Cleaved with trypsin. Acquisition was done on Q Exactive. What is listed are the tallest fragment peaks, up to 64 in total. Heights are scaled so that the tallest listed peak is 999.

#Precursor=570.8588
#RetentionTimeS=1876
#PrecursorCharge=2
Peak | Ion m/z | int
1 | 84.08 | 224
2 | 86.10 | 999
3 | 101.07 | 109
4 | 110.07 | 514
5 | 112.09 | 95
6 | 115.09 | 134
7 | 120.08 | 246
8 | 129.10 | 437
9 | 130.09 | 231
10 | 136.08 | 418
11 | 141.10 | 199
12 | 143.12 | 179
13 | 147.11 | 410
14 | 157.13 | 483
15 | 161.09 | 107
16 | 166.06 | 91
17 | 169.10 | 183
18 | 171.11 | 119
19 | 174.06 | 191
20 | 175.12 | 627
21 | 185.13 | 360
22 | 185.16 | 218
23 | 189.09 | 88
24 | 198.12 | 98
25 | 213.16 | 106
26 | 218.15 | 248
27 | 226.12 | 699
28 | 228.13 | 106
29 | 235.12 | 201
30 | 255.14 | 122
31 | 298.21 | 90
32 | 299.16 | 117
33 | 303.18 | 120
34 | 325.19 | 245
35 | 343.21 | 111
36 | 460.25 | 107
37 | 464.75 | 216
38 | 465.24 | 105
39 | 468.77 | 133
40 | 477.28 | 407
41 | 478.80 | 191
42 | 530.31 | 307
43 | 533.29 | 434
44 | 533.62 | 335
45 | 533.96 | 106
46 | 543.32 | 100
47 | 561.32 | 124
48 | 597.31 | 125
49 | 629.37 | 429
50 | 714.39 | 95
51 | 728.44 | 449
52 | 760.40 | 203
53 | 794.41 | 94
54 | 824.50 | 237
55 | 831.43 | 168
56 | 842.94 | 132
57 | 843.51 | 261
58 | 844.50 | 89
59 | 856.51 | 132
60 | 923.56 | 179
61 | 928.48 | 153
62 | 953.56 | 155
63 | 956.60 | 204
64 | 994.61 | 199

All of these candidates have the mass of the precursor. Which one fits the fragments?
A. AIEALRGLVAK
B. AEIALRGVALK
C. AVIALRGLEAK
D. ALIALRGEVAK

D, that is, ALIALRGEVAK. A count of matched b and y ions gives 8 for A, 2 for B, 5 for C and 10 for D.

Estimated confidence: 0.99
Fragment matches: y1 at 147.11 | y2 at 218.15 | y8 at 843.51 | y9 at 956.60 | y9²⁺ at 478.80 | b2 at 185.13 | b3 at 298.21 | b8 at 824.50 | b9 at 923.56 | b10 at 994.61 | y1-H2O at 129.10 | y1-NH3 at 130.09 | a2 at 157.13 | Imm-K-NH3 at 84.08 | Imm-L/I at 86.10 | Imm-R-NH3 at 112.09
Probable co-eluting peptide: STPQVVGLANR, charge 2, m/z 571.32; its peaks: y1 at 175.12 | b2 at 189.09 | y5 at 530.31 | y6 at 629.37 | y7 at 728.44 | y8 at 856.51 | y9 at 953.56